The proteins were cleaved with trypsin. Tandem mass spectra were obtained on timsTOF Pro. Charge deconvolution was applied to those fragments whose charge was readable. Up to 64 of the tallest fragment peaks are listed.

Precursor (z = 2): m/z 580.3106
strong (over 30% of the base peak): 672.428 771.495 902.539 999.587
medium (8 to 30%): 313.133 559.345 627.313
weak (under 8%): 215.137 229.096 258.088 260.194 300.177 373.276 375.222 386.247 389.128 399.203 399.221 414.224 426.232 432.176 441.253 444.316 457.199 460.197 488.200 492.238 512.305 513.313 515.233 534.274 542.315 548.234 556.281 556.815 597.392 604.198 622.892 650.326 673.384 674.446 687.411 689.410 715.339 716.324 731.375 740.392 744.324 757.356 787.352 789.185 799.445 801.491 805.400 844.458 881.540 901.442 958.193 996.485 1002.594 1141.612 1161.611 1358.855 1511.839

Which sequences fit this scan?
#1 CGPMVLDALIK - 99%

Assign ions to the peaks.
258.088 is b3, 260.194 is y2, 373.276 is y3, 386.247 is y7 2+, 389.128 is b4, 399.221 is int VLDA, 441.253 is int PMVL, 444.316 is y4, 488.200 is b5, 542.315 is y5-NH3, 556.281 is int PMVLD, 559.345 is y5, 627.313 is int PMVLDA, 672.428 is y6, 716.324 is b7, 771.495 is y7, 787.352 is b8, 902.539 is y8, 999.587 is y9

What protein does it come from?
Succinate dehydrogenase [ubiquinone] iron-sulfur subunit, mitochondrial (Sdhb, Q9CQA3), residues 70 to 80.

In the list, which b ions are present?
b3, b4, b5, b7 and b8.

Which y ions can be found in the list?
y2, y3, y4, y5, y6, y7, y8 and y9.